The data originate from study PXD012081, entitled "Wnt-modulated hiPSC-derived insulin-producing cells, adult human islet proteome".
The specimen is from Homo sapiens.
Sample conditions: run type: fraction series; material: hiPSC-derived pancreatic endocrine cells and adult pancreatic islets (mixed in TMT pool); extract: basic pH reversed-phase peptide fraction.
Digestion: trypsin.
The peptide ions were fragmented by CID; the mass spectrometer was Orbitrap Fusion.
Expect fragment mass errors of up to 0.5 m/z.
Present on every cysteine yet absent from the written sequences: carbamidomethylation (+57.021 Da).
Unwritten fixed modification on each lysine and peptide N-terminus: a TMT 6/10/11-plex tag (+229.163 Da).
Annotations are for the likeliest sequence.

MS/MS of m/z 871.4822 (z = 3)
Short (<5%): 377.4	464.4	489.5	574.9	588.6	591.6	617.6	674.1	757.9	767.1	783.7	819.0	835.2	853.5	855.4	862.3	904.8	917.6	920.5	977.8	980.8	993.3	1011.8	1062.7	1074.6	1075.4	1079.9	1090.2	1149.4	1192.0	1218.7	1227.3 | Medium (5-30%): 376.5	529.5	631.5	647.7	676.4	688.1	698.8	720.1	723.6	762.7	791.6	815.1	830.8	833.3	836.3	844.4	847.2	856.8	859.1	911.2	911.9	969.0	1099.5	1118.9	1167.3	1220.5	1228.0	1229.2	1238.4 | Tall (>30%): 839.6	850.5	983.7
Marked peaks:
y1: 376.5
b2: 464.4
y2: 489.5
y4: 647.7
b8(2+): 688.1
b9(2+): 723.6
y5: 762.7
b10(2+): 767.1
b5: 791.6
b11(2+): 847.2
y13(2+): 911.9
y14(2+): 969.0
b14(2+): 983.7
y16(2+): 1075.4
y17(2+): 1118.9
Top hit: FSPDDKLLASCSADGTLK
Assignment confidence: near certain
Modifications: only the fixed ones | Monoisotopic mass: 2611.4136 Da | Precursor mass error: +4.3 ppm | Backbone bonds with an ion: 12 of 17 | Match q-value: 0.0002 | Source protein: Apoptotic protease-activating factor 1 (APAF1, O14727) | Protein's organism: Homo sapiens | Residues the ladder does not order: P3-D4, K6-L8, S12-A13, G15-T16